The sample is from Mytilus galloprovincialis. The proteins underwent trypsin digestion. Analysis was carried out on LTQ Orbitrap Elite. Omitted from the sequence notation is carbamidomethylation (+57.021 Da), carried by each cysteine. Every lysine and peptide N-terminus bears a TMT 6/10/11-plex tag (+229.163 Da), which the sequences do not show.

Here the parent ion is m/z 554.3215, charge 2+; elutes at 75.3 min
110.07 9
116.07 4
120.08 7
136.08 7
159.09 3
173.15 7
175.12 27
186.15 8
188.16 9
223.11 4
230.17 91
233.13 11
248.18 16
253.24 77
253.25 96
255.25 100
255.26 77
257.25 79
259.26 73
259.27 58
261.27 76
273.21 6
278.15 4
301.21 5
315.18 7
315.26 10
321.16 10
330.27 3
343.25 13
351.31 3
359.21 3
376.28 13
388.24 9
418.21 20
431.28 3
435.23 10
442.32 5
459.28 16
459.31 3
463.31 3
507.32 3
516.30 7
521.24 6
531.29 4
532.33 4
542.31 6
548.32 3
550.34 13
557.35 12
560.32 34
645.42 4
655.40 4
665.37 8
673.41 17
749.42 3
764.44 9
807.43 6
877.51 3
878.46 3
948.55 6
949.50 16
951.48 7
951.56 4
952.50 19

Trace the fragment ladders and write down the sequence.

With a charge of 2+, the precursor at m/z 554.3215 amounts to 1106.628 Da as a neutral molecule.

Start at 19.018 (water plus a proton) and follow the y series from the C-terminus:
y1 175.12: +156.10 = R
y3 435.23: +260.11 = possibly L/I + M(+15.99), or P + Y (order not shown)
y4 548.32: +113.09 = L/I
y ion 807.43: +259.11 = possibly C(+57.02) + V, or M + Q (order not shown)
Interval from the last y ion to the full peptide (MH+): 300.21 = A with the terminal +229.16

b fragments, read from the N-terminus, starting with one proton (1.007):
b1 301.21: +300.20 = A with the terminal +229.16
b2 388.24: +87.03 = S
b3 459.28: +71.04 = A
b4 560.32: +101.04 = T
b5 673.41: +113.09 = L/I
Delta mass, final b ion to full peptide (MH+ minus water): 416.22 = a gap that this step does not resolve

So far the sequence reads ASATL(260.11 Da)R, with masses in place of the unread parts. L is written for L/I.

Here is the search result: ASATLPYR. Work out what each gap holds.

260.11 = PY (calculated 260.116)
Its calculated mass is 1106.629 Da, and the precursor gives 1106.628.

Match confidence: 0.99
Assigned peaks: 230.17 -> intact tag, 560.32 -> b4, 175.12 -> y1, 418.21 -> y3-NH3, 673.41 -> b5, 459.28 -> b3, 321.16 -> y2-NH3, 435.23 -> y3, 388.24 -> b2, 136.08 -> imm(Y), 273.21 -> a1, 542.31 -> b4-H2O, 807.43 -> y7, 301.21 -> b1, 532.33 -> a4, 645.42 -> a5, 655.40 -> b5-H2O, 531.29 -> y4-NH3, 431.28 -> a3, 548.32 -> y4